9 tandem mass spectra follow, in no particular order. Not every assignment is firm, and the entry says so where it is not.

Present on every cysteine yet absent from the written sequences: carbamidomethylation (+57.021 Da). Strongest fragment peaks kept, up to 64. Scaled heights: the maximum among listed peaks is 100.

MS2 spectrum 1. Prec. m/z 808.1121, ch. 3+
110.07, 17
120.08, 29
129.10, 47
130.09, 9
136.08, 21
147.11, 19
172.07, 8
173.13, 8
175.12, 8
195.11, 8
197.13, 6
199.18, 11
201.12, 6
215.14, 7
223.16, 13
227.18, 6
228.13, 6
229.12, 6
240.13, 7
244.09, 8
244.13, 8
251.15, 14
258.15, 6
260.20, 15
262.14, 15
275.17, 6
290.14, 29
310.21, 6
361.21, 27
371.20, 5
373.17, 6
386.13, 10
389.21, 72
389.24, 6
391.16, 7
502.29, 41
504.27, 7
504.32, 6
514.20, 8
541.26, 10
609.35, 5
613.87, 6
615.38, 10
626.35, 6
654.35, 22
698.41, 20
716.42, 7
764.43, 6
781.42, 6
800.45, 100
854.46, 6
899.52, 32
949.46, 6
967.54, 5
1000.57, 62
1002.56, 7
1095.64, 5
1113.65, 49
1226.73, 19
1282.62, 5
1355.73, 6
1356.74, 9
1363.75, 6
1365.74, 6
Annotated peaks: -
Assignment: no peptide assigned

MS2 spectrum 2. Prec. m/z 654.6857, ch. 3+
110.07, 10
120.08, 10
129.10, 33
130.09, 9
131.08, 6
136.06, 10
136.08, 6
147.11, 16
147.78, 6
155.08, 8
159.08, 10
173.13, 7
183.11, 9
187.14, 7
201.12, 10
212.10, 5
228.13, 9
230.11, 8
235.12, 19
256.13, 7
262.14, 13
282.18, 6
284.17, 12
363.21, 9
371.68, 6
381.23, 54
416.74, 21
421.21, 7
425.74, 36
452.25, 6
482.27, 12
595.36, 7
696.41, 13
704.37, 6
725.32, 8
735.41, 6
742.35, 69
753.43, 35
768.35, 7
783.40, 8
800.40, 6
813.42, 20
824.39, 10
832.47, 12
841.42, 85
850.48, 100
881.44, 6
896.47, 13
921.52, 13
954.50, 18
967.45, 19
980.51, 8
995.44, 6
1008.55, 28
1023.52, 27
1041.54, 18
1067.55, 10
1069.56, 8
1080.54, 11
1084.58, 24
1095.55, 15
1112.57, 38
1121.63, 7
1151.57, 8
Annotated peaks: 147.11 [y1], 284.17 [y2], 381.23 [y3], 482.27 [y4], 595.36 [y5], 696.41 [y6], 753.43 [y7], 850.48 [y8], 425.74 [y8 2+], 921.52 [y9], 1008.55 [y10], 1121.63 [y11], 421.21 [b7 2+], 954.50 [b8], 1112.57 [b10], 129.10 [y1-H2O], 130.09 [y1-NH3], 363.21 [y3-H2O], 735.41 [y7-H2O], 832.47 [y8-H2O], 416.74 [y8-H2O 2+], 452.25 [y9-H2O 2+], 1023.52 [b9-H2O], 1084.58 [a10], 131.08 [int. SA-CO], 155.08 [int. PG], 159.08 [int. SA], 173.13 [int. LS-CO], 183.11 [int. LS-H2O], 201.12 [int. LS], 235.12 [int. PH], 256.13 [int. SAP], 110.07 [immonium H]
Assignment: (ac)-DIERGQ(deam)VLSAPGTITPHK - 0.90
Modified residues: acetylation on the N-terminus and deamidation on Q6
Elemental formula: C85H140N24O29
Matched intensity: 59%

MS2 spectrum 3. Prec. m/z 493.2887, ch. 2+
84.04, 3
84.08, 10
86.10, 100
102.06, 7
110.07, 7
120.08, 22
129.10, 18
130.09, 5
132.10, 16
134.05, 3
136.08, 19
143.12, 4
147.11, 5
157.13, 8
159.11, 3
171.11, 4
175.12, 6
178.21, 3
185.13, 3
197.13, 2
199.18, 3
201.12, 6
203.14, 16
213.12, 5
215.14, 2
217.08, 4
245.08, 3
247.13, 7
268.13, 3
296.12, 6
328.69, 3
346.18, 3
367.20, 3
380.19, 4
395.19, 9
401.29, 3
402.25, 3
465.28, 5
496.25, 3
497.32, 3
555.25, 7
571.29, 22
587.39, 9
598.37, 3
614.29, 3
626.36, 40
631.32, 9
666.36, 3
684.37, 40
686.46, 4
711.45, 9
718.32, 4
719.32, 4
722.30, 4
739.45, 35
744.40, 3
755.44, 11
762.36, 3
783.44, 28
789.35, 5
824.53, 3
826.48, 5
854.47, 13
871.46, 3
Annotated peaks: -
Assignment: unknown

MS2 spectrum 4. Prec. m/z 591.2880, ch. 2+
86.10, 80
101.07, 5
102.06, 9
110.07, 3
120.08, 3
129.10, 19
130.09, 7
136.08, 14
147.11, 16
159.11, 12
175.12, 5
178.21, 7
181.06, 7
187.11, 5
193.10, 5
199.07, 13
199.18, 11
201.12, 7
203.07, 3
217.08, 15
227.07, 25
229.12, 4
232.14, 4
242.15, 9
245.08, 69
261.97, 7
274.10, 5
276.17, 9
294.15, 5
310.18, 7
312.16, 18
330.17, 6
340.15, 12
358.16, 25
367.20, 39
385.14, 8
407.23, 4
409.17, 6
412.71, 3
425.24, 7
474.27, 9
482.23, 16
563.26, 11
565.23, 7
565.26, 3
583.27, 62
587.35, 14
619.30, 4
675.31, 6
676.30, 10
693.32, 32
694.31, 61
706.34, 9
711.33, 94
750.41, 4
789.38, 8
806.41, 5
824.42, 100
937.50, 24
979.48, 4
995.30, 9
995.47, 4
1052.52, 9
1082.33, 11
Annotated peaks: -
Assignment: unknown

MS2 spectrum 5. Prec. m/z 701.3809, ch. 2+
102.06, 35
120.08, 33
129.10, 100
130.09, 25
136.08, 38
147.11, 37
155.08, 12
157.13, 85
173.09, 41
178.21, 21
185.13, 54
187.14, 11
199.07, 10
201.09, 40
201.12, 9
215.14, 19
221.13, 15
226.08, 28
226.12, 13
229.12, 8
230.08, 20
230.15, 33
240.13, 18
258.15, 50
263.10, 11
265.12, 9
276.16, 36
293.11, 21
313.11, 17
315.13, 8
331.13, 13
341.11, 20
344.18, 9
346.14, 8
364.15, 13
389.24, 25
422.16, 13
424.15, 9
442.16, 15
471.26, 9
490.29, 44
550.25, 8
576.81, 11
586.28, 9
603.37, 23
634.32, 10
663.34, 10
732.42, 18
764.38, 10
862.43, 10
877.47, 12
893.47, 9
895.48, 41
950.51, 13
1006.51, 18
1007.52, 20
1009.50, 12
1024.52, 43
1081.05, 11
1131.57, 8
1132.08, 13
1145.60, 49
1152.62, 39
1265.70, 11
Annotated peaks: -
Assignment: unidentified

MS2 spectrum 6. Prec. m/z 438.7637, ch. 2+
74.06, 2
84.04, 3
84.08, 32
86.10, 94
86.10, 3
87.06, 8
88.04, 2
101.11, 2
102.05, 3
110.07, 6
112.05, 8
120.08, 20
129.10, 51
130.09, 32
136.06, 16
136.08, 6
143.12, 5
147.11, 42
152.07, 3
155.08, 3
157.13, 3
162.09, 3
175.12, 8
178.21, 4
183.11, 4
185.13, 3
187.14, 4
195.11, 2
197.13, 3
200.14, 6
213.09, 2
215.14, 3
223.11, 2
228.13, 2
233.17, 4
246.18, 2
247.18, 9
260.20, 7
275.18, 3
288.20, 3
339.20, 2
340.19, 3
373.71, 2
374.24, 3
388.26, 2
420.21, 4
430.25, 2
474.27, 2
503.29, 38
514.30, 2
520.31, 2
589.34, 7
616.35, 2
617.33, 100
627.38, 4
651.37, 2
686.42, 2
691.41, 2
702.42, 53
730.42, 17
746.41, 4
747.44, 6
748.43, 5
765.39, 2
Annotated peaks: 147.11 [y1], 260.20 [y2], 520.31 [y4], 748.43 [y6], 617.33 [b5], 730.42 [b6], 129.10 [y1-H2O], 130.09 [y1-NH3], 503.29 [y4-NH3], 339.20 [b3-H2O], 340.19 [b3-NH3], 101.11 [a1], 589.34 [a5], 702.42 [a6], 430.25 [precursor-NH3 2+], 84.08 [immonium K-NH3], 86.10 [immonium L/I], 88.04 [immonium D]
Assignment: KLDLM(ox)IK - 0.98
Modified residues: oxidation on M5
Elemental formula: C39H73N9O11S
Matched intensity: 72%

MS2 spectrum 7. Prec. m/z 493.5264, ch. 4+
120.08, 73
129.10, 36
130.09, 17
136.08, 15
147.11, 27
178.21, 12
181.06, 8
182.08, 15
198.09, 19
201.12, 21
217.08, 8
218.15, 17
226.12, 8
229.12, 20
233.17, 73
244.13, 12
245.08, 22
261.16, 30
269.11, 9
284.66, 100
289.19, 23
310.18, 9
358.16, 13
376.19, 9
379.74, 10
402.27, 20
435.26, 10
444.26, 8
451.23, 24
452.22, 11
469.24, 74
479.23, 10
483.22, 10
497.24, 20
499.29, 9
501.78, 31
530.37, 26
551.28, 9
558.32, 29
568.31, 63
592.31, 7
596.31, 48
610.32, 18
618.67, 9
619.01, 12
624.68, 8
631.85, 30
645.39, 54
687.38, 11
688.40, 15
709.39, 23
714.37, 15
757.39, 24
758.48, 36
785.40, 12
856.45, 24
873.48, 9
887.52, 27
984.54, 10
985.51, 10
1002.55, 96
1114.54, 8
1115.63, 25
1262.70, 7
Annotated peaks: -
Assignment: no reliable match

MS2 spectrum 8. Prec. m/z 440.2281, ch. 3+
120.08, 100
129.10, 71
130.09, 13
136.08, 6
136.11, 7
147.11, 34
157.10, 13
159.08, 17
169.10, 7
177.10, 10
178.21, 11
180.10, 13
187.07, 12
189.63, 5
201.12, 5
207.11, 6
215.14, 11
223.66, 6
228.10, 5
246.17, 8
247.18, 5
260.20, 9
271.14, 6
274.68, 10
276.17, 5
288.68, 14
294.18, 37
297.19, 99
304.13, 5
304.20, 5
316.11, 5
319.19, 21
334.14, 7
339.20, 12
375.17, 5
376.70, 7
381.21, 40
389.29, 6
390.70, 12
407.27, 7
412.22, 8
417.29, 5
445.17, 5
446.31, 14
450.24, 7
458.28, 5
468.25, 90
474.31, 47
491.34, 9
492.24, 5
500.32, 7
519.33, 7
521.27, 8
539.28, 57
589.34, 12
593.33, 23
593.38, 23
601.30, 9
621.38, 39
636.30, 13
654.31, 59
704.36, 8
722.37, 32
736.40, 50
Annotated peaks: 147.11 [y1], 294.18 [y2], 381.21 [y3], 129.10 [y1-H2O], 130.09 [y1-NH3], 276.17 [y2-H2O], 120.08 [immonium F]
Assignment: (pyro)-EVFHLKSDSFK - 0.90
Modified residues: cyclisation to pyroglutamate on the N-terminus
Elemental formula: C62H91N15O17
Matched intensity: 25%

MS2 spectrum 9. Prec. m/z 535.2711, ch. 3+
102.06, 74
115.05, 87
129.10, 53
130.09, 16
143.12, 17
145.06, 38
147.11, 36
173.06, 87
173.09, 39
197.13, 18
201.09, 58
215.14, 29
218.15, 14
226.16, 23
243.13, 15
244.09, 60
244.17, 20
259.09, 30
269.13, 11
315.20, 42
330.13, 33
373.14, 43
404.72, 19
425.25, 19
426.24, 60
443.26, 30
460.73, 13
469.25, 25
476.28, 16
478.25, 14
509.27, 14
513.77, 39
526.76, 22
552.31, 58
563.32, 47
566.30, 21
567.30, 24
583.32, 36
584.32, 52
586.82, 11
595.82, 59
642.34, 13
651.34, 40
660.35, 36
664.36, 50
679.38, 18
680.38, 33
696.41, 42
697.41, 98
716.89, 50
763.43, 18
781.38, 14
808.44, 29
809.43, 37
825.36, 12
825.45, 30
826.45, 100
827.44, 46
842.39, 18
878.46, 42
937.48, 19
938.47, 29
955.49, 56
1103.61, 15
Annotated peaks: 147.11 [y1], 476.28 [y4], 563.32 [y5], 664.36 [y6], 763.43 [y7], 878.46 [y8], 1103.61 [y10], 552.31 [y10 2+], 595.82 [y11 2+], 660.35 [y12 2+], 716.89 [y13 2+], 129.10 [y1-H2O], 130.09 [y1-NH3], 586.82 [y11-H2O 2+], 651.34 [y12-H2O 2+], 102.06 [immonium E]
Assignment: (ac)-EIESPKDVTSSNKK - 0.90
Modified residues: acetylation on the N-terminus
Elemental formula: C67H114N18O27
Matched intensity: 27%

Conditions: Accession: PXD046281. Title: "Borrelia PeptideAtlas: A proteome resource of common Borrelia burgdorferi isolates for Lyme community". Sample organism: Borreliella burgdorferi. Proteome resource for common Borrelia burgdorferi isolates, built from total proteome, secretome and membrane proteome datasets of laboratory and infective isolates grown under different conditions. These runs cover B31 in stationary phase, surface-biotinylated membrane proteome of B31-5A4, and a high pH fractionated total proteome of B31-5A4.